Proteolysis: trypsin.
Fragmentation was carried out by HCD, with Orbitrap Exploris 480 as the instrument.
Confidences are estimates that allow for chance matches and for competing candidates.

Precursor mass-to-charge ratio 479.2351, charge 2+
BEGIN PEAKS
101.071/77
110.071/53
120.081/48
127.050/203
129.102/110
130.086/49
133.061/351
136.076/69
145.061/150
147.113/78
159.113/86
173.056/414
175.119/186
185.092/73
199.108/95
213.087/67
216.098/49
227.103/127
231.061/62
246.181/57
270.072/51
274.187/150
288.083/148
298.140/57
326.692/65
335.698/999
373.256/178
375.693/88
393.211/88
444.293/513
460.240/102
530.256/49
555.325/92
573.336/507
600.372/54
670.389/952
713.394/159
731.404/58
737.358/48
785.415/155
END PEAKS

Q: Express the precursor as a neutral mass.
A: Neutral mass: 956.456 Da; formula: (m/z − 1.00728) × 2.

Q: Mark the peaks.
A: 145.061 = a2; 173.056 = b2; 175.119 = y1; 185.092 = internal-DP-CO; 199.108 = internal-PE-CO; 213.087 = internal-DP; 227.103 = internal-PE; 231.061 = internal-DD; 270.072 = b3-H2O; 274.187 = y2; 288.083 = b3; 298.140 = internal-PEA; 326.692 = y6-H2O(2+); 335.698 = y6(2+); 373.256 = y3; 393.211 = y7(2+); 444.293 = y4; 555.325 = y5-H2O; 573.336 = y5; 670.389 = y6; 785.415 = y7

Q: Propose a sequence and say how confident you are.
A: GDDPEAVVR
Conf.: secure, 99%